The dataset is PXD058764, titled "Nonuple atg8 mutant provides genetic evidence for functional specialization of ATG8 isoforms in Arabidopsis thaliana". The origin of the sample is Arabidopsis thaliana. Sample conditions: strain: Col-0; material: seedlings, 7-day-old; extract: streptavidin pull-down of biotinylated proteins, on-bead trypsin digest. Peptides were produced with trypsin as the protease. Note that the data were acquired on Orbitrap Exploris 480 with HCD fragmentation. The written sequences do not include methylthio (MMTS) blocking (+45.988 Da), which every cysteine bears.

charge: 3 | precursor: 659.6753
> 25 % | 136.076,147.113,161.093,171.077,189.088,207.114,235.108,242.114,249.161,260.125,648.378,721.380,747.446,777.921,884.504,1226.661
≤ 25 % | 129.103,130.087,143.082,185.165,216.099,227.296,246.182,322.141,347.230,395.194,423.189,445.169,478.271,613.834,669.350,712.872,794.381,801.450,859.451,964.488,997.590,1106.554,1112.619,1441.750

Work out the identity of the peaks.
129.103 [y1-H2O+] | 130.087 [y1-NH3+] | 136.076 [imm Y] | 147.113 [y1+] | 161.093 [a2+] | 171.077 [b2-H2O+] | 189.088 [b2+] | 207.114 [internal-AY-CO] | 216.099 [internal-SQ] | 235.108 [internal-AY] | 242.114 [b3-H2O+] | 246.182 [y2+] | 260.125 [b3+] | 322.141 [internal-SAY] | 347.230 [y3+] | 395.194 [a4+] | 423.189 [b4+] | 445.169 [internal-SQND] | 478.271 [y4+] | 613.834 [y11++] | 648.378 [y6+] | 669.350 [y12-NH3++] | 712.872 [y13-NH3++] | 721.380 [y13++] | 747.446 [y7+] | 777.921 [y14++] | 859.451 [y15++] | 884.504 [y8+] | 997.590 [y9+] | 1112.619 [y10+] | 1226.661 [y11+] | 1441.750 [y13+]

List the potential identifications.
TSAYISQNDLHVGIMTVK (99%)

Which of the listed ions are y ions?
y1, y2, y3, y4, y6, y7, y8, y9, y10, y11, y13, y14 and y15.